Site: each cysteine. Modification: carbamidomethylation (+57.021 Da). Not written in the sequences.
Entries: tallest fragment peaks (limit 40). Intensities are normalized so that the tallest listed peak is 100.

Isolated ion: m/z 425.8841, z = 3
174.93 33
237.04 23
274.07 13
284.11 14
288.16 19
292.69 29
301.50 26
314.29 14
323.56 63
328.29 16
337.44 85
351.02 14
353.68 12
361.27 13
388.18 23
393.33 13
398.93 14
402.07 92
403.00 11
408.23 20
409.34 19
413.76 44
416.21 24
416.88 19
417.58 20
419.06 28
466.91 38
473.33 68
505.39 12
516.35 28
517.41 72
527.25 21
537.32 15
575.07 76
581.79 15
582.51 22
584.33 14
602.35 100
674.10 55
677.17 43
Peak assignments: 174.93 = y1, 402.07 = y3, 473.33 = y4, 237.04 = y4^2, 301.50 = y5^2, 351.02 = y6^2, 416.88 = y7^2, 575.07 = b5, 674.10 = b6, 337.44 = b6^2, 288.16 = y2 or b5^2, 602.35 = y5 or y10^2, 403.00 = y3 isotope
Possible identities:
  AKDEMVEANLR (99%)
Modified residues: none; Chemical formula: C52H90N16O19S; Theoretical neutral mass: 1274.6289 Da; Error: +1.2 ppm; Share of listed intensity explained: 48%; Bond coverage: 6 of 10; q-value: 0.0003; Protein: RNA polymerase sigma factor SigA (sigA, B2UM02); Protein positions: 447-457; Organism: Akkermansia muciniphila; Precursor neutral mass: 1274.630 Da; Order not fixed by the main ion series: A1-E4, N9-L10

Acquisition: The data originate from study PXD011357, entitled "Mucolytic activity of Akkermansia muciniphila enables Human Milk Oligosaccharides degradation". The sample derives from Akkermansia muciniphila ATCC BAA-835. The sample: strain: Muc T (ATCC BAA-835); material: cells; genotype: wild type; medium: basal medium with 0.5% purified mucin; time: 15 h. Proteins were digested with trypsin. Which instrument and fragmentation? LTQ Orbitrap and CID. Fragment m/z values are accurate only to about 0.5.